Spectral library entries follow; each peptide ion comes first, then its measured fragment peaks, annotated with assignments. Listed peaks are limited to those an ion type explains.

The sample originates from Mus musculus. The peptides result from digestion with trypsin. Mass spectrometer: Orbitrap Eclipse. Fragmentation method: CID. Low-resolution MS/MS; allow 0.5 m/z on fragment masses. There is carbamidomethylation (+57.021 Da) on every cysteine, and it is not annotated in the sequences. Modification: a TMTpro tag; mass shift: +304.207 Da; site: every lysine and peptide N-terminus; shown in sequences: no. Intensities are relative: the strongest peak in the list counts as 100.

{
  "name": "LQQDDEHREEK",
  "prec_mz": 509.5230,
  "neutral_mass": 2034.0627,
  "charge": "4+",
  "ions": [[416.46, 29, "y_7+++"], [418.44, 65, "b_1"], [419.56, 11, "b_1 13C"], [451.64, 21, "y_1"], [529.36, 20, "b_2-NH3 or b_10+++"], [546.44, 34, "b_2"], [547.52, 10, "b_2 13C"], [566.64, 28, "y_6++"], [624.16, 58, "y_7++"], [681.62, 100, "y_8++"], [745.32, 36, "y_9++"]]
}
Assignment confidence: 99%

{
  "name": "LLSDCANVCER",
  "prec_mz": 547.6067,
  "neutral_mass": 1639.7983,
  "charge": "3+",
  "ions": [[175.12, 4, "y_1"], [304.17, 8, "y_2"], [339.23, 8, "y_5++"], [367.22, 10, "b_4++"], [374.61, 7, "y_6++"], [418.33, 11, "b_1"], [447.29, 22, "b_5++ or y_3-NH3"], [454.78, 21, "y_7++"], [464.23, 91, "y_3"], [465.39, 7, "y_3 13C"], [473.89, 5, "b_6-H2O++"], [482.89, 30, "b_6++"], [512.40, 16, "y_8++"], [531.39, 45, "b_2"], [563.40, 34, "y_4"], [589.42, 100, "b_8++"], [618.49, 16, "b_3"], [660.34, 10, "y_5-NH3 or b_9-H2O++"], [669.52, 5, "b_9++"], [677.32, 60, "y_5"], [678.42, 13, "y_5 13C"], [731.36, 8, "y_6-NH3"], [733.55, 25, "b_4"], [734.41, 3, "b_4 13C"], [748.35, 25, "y_6"], [749.42, 4, "y_6 13C"], [893.46, 9, "b_5"], [908.33, 6, "y_7"], [964.54, 9, "b_6"], [1078.49, 5, "b_7"]]
}
Assignment confidence: 99%

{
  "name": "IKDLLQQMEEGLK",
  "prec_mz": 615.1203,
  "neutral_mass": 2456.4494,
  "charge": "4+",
  "ions": [[440.62, 10, "y_5++"], [451.53, 100, "y_1"], [483.68, 19, "b_3++"], [564.72, 21, "y_2"], [570.26, 30, "y_7++"], [621.59, 6, "y_3"], [660.64, 31, "b_6++"], [724.43, 18, "b_7++"], [750.47, 8, "y_4"], [751.48, 2, "y_4 13C"], [789.89, 15, "b_8++"], [854.90, 18, "b_9++"], [947.94, 89, "b_11++"]]
}
Assignment confidence: 99%

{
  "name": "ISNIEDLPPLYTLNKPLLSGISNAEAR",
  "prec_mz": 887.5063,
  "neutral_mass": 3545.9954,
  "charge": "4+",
  "ions": [[732.48, 3, "b_4"], [820.63, 100, "y_20+++"], [943.94, 3, "y_15++"], [976.47, 7, "b_6"], [977.49, 4, "b_6 13C"], [994.56, 3, "y_16++"], [1089.56, 23, "b_7"], [1090.64, 16, "b_7 13C"], [1181.08, 5, "y_19++"], [1227.56, 5, "y_12"]]
}
Assignment confidence: 99%